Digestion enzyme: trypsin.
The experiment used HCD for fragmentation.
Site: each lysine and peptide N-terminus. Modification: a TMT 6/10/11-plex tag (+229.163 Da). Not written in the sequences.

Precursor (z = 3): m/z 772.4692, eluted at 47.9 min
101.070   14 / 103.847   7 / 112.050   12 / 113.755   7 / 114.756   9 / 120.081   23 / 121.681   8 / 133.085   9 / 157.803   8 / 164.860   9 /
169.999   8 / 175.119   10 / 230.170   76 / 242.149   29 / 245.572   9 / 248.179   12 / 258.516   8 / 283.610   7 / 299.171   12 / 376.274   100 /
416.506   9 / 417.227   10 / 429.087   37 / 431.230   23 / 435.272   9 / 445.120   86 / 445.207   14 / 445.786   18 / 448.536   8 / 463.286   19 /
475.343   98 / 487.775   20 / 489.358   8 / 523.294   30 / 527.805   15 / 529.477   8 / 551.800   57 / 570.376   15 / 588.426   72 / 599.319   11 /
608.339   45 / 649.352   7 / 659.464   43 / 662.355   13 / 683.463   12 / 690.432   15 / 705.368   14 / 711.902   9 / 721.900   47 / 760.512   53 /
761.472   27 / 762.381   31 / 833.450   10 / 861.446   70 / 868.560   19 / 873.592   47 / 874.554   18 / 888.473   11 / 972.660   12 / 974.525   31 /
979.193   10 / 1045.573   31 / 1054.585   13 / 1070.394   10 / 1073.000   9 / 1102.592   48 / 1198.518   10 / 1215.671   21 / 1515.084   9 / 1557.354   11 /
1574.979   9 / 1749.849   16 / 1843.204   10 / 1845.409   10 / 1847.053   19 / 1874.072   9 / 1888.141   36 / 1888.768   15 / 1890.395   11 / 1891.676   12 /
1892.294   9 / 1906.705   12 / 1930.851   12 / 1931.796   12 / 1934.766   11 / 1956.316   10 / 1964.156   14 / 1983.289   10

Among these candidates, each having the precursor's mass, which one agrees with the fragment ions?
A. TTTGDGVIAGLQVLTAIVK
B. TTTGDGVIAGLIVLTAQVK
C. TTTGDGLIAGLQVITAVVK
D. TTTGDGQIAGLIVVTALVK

TTTGDGVIAGLQVLTAIVK, labeled A. Series b and y, matched ions: 14 for A, 9 for B, 4 for C and 7 for D.

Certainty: good, 90%
Ion assignments:
  376.274 y1
  475.343 y2
  230.170 intact tag
  588.426 y3
  861.446 b7
  760.512 y5
  1102.592 b10
  873.592 y6
  659.464 y4
  1045.573 b9
  974.525 b8
  762.381 b6
  242.149 internal IAG
  1215.671 b11
  101.070 Q immonium
  705.368 b5
  972.660 y7
  299.171 internal GLQ
  833.450 a7